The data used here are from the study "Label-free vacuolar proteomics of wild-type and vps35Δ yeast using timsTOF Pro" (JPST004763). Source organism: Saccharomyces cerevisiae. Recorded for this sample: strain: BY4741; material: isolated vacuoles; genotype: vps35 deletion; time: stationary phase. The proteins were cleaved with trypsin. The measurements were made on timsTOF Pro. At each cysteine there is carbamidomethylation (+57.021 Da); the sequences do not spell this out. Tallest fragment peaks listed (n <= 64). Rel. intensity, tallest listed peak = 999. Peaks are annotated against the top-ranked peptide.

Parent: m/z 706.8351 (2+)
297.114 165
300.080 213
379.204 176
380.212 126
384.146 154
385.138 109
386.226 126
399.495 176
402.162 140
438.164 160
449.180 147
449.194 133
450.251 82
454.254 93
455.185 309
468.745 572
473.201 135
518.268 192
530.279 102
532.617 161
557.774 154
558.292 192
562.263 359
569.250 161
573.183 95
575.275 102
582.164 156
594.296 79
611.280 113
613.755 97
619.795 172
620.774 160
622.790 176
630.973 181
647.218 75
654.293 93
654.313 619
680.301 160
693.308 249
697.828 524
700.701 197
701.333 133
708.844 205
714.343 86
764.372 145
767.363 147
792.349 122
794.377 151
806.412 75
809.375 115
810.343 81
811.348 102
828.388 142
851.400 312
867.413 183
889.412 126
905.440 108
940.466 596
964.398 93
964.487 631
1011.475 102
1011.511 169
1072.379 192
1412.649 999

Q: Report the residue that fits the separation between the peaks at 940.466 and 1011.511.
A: Observed 71.045, residue mass 71.037, matched to alanine (A).

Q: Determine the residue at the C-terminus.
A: S = serine.

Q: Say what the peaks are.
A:
y4+: 449.194
y8+: 940.466
y9+: 1011.511
b4+: 402.162
b5+: 473.201
b7+: 714.343
b8+: 851.400
b9+: 964.487
b12++: 654.313
y7-H2O+: 809.375
b4-H2O+: 384.146
b4-NH3+: 385.138
b5-H2O+: 455.185
b6-NH3+: 569.250
b10-H2O++: 530.279
precursor-H2O++: 697.828

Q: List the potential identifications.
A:
#1 SANEALQHILDDS (confidence 99%)

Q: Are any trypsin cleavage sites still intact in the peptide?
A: Zero missed sites.

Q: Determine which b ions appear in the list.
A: b4, b5, b7, b8, b9 and b12.

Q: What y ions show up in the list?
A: y4, y8 and y9.

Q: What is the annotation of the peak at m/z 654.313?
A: For m/z 654.313, the assignment is b12++: the first 12 residues (SANEALQHILDD), charge 2+.